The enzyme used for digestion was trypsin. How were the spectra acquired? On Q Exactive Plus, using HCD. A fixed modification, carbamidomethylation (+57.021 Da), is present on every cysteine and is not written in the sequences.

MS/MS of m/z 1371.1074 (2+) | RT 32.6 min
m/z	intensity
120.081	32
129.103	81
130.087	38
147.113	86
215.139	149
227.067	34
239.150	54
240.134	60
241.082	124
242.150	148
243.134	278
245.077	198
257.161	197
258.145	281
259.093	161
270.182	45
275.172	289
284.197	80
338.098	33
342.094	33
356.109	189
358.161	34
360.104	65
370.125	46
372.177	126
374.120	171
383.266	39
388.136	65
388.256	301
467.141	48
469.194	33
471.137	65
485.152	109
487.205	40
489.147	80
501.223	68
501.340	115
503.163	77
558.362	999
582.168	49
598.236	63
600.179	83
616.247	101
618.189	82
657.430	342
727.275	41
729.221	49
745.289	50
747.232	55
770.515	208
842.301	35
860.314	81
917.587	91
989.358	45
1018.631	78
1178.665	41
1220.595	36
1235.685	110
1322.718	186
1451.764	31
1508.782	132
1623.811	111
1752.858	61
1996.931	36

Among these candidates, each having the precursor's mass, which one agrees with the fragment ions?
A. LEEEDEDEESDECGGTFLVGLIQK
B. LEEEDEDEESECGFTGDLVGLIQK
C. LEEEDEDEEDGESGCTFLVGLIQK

Select C (LEEEDEDEEDGESGCTFLVGLIQK). Matched fragment ions of the b and y series: 19 for A, 17 for B and 24 for C.

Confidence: high, 99%
Peak identities:
ion	m/z
imm F	120.081
y1-H2O	129.103
y1-NH3	130.087
y1	147.113
a2	215.139
int ED-H2O	227.067
int EE-H2O	241.082
int IQ	242.150
b2	243.134
int ED	245.077
y2-H2O	257.161
y2-NH3	258.145
int EE	259.093
int LVG	270.182
y2	275.172
int GLI	284.197
int DED-H2O	342.094
int EED-H2O	356.109
int DED	360.104
int EEE-H2O	370.125
b3	372.177
int EED	374.120
int LVGL	383.266
int EEE	388.136
y3	388.256
int EDED	489.147
b4	501.223
y4	501.340
int EEED	503.163
y5	558.362
b5-H2O	598.236
b5	616.247
y6	657.430
b6-H2O	727.275
b6	745.289
y7	770.515
b7-H2O	842.301
b7	860.314
y8	917.587
b8	989.358
y9	1018.631
y10	1178.665
y11	1235.685
y12	1322.718
y13	1451.764
y14	1508.782
y15	1623.811
y16	1752.858
y18	1996.931